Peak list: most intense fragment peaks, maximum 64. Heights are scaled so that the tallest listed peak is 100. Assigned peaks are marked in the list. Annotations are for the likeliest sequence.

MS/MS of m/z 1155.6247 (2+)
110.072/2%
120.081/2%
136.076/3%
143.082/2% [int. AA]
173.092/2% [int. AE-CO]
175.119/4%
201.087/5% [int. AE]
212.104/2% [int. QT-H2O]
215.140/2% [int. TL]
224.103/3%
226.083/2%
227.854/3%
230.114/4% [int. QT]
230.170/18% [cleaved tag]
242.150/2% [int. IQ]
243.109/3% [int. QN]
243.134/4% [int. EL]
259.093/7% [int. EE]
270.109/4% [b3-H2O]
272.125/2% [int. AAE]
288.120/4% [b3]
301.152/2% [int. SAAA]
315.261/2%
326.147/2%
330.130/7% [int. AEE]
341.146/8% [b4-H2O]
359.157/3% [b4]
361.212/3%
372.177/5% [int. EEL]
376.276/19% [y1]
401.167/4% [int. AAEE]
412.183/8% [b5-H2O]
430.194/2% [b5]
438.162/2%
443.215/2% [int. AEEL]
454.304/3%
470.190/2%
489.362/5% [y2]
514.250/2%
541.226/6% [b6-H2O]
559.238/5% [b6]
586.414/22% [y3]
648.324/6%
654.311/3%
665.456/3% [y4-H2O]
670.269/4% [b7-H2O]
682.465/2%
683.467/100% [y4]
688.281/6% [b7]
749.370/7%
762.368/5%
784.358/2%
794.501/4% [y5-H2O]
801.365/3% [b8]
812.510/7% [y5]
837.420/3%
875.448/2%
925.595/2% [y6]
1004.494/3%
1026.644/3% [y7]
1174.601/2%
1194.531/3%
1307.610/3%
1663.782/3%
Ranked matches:
- ESAAAEELIQNQTLEPPLK[TMT6plex]	0.98
PTMs: a TMT 6/10/11-plex tag on K19
Formula: C98[13C]4H169N24[15N]O35
Calculated monoisotopic mass: 2309.2317 Da
Precursor error: +1.3 ppm
Explained intensity: 79%
Bonds covered: 13 of 18
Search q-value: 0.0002
Order not shown by the fragments: E1-A3, I9-Q12

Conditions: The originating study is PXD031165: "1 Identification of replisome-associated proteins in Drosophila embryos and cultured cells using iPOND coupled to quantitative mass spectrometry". Source species: Drosophila melanogaster. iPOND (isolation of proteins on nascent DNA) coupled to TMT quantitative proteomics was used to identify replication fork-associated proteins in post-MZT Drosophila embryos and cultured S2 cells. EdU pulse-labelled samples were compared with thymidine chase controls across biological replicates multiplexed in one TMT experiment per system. Experimental condition: extract: iPOND streptavidin pull-down of EdU-labelled nascent chromatin; multiplexed conditions: EdU pulse and thymidine chase replicates. Digest: trypsin. Fragmentation technique: HCD.